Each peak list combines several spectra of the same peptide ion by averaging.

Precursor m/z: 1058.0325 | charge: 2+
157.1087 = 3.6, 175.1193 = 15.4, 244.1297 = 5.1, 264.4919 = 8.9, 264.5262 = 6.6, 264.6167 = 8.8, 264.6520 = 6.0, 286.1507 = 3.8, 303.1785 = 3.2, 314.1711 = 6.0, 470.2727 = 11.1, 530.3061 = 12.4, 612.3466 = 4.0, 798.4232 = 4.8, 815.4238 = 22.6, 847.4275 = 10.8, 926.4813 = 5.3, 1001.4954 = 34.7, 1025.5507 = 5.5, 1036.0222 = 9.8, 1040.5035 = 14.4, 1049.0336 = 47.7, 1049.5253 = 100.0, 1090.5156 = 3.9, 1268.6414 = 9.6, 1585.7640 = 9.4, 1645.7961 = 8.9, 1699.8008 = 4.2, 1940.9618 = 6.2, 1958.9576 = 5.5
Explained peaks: 157.1087 is y1-H2O, 175.1193 is y1, 286.1507 is y3-NH3, 303.1785 is y3, 314.1711 is int(IAE), 470.2727 is b4, 530.3061 is y5, 612.3466 is b6, 798.4232 is b7, 847.4275 is y8, 926.4813 is b8, 1025.5507 is b9, 1049.0336 is prec-H2O^2, 1049.5253 is prec-NH3^2, 1090.5156 is y10, 1268.6414 is b11, 1585.7640 is b14, 1645.7961 is y15, 1699.8008 is b15, 1940.9618 is b18, 1958.9576 is y18
ID: RIAEAAWQVNESTENIGAR
Est. probability: 0.99
Alternative assignments: -
Mods: none
Formula: C89H143N29O31
Monoisotopic mass: 2114.0505 Da
Bonds covered: 11 of 18
Protein's organism: Escherichia coli
Residues whose order the peaks leave open: I2-E4, N10-E11, S12-E14, G17-A18

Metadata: Taxonomy: Escherichia coli. Fragmentation = HCD.